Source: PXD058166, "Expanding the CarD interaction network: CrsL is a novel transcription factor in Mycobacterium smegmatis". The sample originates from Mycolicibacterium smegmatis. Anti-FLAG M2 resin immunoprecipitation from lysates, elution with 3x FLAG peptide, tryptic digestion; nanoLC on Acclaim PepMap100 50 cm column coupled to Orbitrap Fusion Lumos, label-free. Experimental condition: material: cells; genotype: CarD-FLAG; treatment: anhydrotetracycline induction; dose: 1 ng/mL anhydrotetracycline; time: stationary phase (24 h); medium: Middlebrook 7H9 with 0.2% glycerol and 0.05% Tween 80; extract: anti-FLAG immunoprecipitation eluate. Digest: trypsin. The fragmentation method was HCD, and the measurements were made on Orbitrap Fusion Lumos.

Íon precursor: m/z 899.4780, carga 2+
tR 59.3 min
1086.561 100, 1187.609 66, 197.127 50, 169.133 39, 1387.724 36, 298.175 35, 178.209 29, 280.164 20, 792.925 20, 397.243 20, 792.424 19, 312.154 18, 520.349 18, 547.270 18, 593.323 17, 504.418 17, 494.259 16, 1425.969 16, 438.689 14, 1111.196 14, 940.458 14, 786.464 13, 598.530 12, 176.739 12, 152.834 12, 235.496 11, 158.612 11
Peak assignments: 547.27 y5, 1086.56 y10, 1187.61 y11 +T, 1387.72 y13 +TV, 792.42 y15(2+) +PV, 312.15 b3 +DVP, 494.26 b5-H2O, 593.32 b6-H2O, 169.13 internal-VP-CO, 197.13 internal-VP, 280.16 internal-PVT-H2O, 298.18 internal-PVT, 397.24 internal-VPVT, 792.93 y15(2+)+i
Putative peptide: DVPVTVTPLTDIEEAAK (prob. 90%)
Modifications: none
Elemental formula: C79H132N18O29
Calculated monoisotopic mass: 1796.9408 Da
Explained intensity: 71%
Backbone bonds with an ion: 6 of 16
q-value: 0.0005
Taxon: Mycolicibacterium smegmatis
Measured neutral mass: 1796.941 Da
Residues the ladder does not order: D1-V2, T5-V6, P8-I12, E13-K17